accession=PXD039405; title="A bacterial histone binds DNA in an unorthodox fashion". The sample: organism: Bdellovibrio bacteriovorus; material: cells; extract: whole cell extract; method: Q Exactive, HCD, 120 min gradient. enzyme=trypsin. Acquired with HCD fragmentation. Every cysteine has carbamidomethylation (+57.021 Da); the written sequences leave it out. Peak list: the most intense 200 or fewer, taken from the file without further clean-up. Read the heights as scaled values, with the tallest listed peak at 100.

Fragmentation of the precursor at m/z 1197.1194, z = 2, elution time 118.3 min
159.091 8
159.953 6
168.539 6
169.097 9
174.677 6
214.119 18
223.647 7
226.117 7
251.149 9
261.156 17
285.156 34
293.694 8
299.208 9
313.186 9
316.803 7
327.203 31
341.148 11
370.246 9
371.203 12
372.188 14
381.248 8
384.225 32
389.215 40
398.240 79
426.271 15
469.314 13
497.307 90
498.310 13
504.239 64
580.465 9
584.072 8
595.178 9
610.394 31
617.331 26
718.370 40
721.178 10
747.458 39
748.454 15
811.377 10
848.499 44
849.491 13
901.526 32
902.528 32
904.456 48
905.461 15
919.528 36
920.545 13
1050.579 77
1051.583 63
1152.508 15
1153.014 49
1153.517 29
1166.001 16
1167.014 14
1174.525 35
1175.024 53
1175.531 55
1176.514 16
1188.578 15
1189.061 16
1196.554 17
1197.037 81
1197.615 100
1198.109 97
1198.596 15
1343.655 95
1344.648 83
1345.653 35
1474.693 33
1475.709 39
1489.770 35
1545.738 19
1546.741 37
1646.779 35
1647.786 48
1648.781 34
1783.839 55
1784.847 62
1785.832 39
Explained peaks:
261.16,y2 +NK
389.22,y3 +Q
504.24,y4 +D
617.33,y5 +I
718.37,y6 +T
904.46,y7 +W
1343.66,y12
1474.69,y13 +M
1545.74,y14 +A
1646.78,y15 +T
1783.84,y16 +H
214.12,b3 +AAA
327.20,b4 +I
398.24,b5 +A
497.31,b6 +V
610.39,b7 +I
747.46,b8 +H
848.50,b9 +T
919.53,b10 +A
1050.58,b11 +M
1489.77,b16
371.20,y3-18
372.19,y3-17
901.53,b10-18
299.21,a4
370.25,a5
469.31,a6
169.10,internal-PA
226.12,internal-PAG
251.15,internal-IH
341.15,internal-PAGD
159.09,W immonium
498.31,b6 isotope
902.53,b10-18 isotope
905.46,y7 isotope
1051.58,b11 isotope
1344.65,y12 isotope
1345.65,y12 2nd isotope
1475.71,y13 isotope
1647.79,y15 isotope
1648.78,y15 2nd isotope
1784.85,y16 isotope
Leading candidate: AAAIAVIHTAMPAGDVWTIDQNK (high)
PTMs: none
Theoretical neutral mass: 2392.2209 Da
Intensity explained: 62%
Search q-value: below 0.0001
Protein: Type IV fimbrial subunit (pilA, D3K481)
Location: 158-180
Taxon: Bdellovibrio bacteriovorus
Precursor neutral mass: 2392.224 Da
Stretches of unproven order: P12-V16, N22-K23